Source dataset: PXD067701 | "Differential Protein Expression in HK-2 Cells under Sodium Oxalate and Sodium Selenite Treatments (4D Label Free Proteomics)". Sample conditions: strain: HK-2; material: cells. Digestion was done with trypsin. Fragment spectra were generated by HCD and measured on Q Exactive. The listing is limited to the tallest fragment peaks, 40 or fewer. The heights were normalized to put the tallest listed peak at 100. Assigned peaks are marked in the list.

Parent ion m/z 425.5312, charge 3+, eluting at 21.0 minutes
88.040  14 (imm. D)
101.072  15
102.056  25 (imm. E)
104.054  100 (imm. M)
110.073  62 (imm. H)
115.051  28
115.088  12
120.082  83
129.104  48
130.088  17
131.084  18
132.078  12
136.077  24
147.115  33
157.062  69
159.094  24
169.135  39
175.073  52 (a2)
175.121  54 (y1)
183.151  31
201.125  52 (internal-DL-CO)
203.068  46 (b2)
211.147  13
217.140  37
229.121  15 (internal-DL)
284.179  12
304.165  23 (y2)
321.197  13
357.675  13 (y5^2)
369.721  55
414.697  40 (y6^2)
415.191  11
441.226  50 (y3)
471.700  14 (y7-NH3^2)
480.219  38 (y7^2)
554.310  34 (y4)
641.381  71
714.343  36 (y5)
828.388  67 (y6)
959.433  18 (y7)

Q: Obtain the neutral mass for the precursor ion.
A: Subtract 1.00728 from the m/z and multiply the result by 3: 1273.572 Da.

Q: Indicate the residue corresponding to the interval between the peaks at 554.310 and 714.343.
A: Taking the difference yields 160.033, in agreement with cysteine (C) with carbamidomethylation, residue mass 160.031.

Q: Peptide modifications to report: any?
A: Yes, this peptide carries carbamidomethylation on C6.

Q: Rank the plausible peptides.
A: SDLMNC[Carbamidomethyl]LHER, probability 99%

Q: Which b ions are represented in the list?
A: b2.

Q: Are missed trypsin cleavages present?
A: Zero missed sites.

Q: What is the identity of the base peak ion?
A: That's imm. M at m/z 104.054, in other words the immonium ion of methionine.